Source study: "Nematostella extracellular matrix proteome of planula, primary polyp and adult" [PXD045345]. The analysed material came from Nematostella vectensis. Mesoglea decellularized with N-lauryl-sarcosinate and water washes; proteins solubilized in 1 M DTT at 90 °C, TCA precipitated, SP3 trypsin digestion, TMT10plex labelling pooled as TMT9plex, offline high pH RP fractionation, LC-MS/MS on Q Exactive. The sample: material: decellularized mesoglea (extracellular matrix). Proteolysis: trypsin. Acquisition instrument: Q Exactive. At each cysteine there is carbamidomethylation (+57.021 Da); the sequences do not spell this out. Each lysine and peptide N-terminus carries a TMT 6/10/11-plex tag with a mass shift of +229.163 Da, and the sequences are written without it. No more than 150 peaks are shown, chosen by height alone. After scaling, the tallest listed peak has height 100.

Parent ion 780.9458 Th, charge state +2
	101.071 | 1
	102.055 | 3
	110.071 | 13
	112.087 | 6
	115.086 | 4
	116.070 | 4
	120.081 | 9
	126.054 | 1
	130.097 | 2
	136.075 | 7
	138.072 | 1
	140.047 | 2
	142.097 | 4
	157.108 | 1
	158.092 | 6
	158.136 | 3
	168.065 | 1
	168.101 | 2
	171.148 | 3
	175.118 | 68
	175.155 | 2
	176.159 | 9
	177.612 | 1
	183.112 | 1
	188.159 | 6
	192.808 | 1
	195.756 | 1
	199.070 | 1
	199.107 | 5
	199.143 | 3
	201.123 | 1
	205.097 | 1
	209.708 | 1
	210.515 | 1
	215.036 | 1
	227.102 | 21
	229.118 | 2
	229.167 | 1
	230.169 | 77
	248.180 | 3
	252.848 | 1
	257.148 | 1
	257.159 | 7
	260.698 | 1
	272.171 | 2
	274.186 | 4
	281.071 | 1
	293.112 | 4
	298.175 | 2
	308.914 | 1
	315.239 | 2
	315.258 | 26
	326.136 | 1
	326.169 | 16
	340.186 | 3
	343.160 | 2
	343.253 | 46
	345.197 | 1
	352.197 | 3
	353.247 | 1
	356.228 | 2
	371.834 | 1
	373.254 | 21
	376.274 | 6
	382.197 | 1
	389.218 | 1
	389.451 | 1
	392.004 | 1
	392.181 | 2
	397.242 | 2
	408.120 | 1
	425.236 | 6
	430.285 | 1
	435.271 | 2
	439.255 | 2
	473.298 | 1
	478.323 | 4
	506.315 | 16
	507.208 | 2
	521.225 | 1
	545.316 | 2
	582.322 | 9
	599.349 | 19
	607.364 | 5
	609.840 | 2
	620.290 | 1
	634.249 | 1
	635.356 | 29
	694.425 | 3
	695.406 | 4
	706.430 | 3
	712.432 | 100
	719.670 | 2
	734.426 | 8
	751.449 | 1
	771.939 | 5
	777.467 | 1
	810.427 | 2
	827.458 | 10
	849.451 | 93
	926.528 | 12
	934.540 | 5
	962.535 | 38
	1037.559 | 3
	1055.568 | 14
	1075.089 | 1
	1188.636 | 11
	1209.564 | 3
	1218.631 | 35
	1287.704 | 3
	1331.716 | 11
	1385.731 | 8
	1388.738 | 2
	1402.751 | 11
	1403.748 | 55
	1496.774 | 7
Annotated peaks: 175.118: y1 | 274.186: y2 | 373.254: y3 | 599.349: y5 | 712.432: y6 | 827.458: y7 | 926.528: y8 | 1055.568: y9 | 1218.631: y10 | 343.253: b1 | 506.315: b2 | 635.356: b3 | 734.426: b4 | 849.451: b5 | 962.535: b6 | 1188.636: b8 | 1287.704: b9 | 157.108: y1-H2O | 158.092: y1-NH3 | 257.159: y2-NH3 | 356.228: y3-NH3 | 582.322: y5-NH3 | 694.425: y6-H2O | 695.406: y6-NH3 | 810.427: y7-NH3 | 1037.559: y9-H2O | 315.258: a1 | 478.323: a2 | 607.364: a3 | 706.430: a4 | 934.540: a6 | 771.939: p-H2O²⁺ | 171.148: int(VV-CO) | 199.107: int(PE-CO) | 199.143: int(VV) | 201.123: int(EV-CO) | 227.102: int(PE) | 229.118: int(EV) | 293.112: int(YE) | 326.169: int(DIP) | 340.186: int(IPE) | 392.181: int(YEV) | 425.236: int(VDIP) | 439.255: int(IPEV) | 507.208: int(YEVD) | 102.055: imm E | 112.087: imm R-NH3 | 136.075: imm Y | 230.169: cleaved tag
Plausible peptides: {"LYEVDIPEVVR": "99%"}
Mods: only the fixed ones | Chemical formula: C69[13C]4H118N15[15N]O21 | Monoisotopic mass: 1559.8762 Da | Precursor mass error: +0.5 ppm | Intensity explained: 77% | Cleavages seen: 9 of 10 | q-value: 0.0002 | Order not fixed by the main ion series: P7-E8